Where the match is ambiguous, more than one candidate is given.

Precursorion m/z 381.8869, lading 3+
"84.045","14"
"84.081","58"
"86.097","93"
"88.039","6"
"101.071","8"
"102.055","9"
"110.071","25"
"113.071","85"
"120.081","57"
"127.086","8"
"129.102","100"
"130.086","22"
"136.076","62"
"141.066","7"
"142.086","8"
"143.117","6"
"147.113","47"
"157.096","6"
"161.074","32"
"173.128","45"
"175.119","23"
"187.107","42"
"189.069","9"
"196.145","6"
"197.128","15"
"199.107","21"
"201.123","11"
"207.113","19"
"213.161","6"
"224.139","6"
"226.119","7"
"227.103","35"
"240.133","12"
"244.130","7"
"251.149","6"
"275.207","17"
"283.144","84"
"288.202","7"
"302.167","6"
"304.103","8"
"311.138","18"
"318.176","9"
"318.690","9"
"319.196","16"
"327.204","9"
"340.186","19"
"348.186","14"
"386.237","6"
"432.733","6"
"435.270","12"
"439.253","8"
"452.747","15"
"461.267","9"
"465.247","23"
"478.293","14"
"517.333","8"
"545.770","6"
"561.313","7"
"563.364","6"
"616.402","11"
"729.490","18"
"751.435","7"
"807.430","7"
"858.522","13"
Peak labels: 147.11: y1, 275.21: y2, 517.33: y4, 616.40: y5, 729.49: y6, 858.52: y7, 478.29: y8²⁺, 319.20: y8³⁺, 189.07: b2, 129.10: y1-H2O, 130.09: y1-NH3, 386.24: y3-H2O, 161.07: a2, 340.19: PEI internal, 439.25: PEIV internal, 84.05: E-H2O immonium, 84.08: K-NH3 immonium, 86.10: L/I immonium, 102.06: E immonium
Hits:
- GMPEIVLEKK	99%
PTMs: none | Molecular formula: C51H90N12O15S | Calculated mass: 1142.6369 Da | Explained intensity: 39% | Cleavages seen: 7 of 9 | Precursor neutral mass: 1142.639 Da

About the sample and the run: Sample organism: Maribacter sp. MAR_2009_72. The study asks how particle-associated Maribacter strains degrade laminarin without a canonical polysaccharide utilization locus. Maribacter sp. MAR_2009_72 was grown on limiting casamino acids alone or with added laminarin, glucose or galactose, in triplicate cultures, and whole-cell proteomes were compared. Sample details: strain: MAR_2009_72 (DSM 29384); material: cells; medium: HaHa_100V with 0.3 g/L casamino acids; treatment: galactose; dose: 2 g/L; time: harvest at OD600 0.25. Proteolysis was carried out with trypsin. MS instrument: Q Exactive HF | fragmentation: HCD.